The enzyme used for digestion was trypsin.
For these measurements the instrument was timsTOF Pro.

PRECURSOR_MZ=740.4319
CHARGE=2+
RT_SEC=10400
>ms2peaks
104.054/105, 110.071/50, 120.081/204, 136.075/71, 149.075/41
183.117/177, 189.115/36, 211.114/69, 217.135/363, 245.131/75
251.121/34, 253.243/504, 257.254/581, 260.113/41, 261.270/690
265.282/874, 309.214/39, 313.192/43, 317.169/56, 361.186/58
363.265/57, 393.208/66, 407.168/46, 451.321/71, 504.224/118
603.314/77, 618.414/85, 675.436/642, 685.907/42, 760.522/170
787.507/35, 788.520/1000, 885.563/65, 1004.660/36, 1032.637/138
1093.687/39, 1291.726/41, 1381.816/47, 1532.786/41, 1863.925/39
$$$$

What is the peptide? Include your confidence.
[+304.2071]-SLLGIPFMQVA, 98%

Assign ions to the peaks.
b3 = 618.414 | b4 = 675.436 | b5 = 788.520 | b6 = 885.563 | b7 = 1032.637 | b9 = 1291.726 | a5 = 760.522 | internal-PFMQ = 504.224 | M immonium = 104.054 | F immonium = 120.081

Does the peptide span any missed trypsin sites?
The peptide contains none.

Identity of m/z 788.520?
The peak at m/z 788.520 is b5: the first 5 residues (SLLGI), charge 1+.

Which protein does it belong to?
Probable E3 ubiquitin-protein ligase HERC4 (Herc4, A0A8C2LZF6), residues 186 to 196; number of other genes with the same peptide: 2.

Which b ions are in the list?
b3, b4, b5, b6, b7 and b9.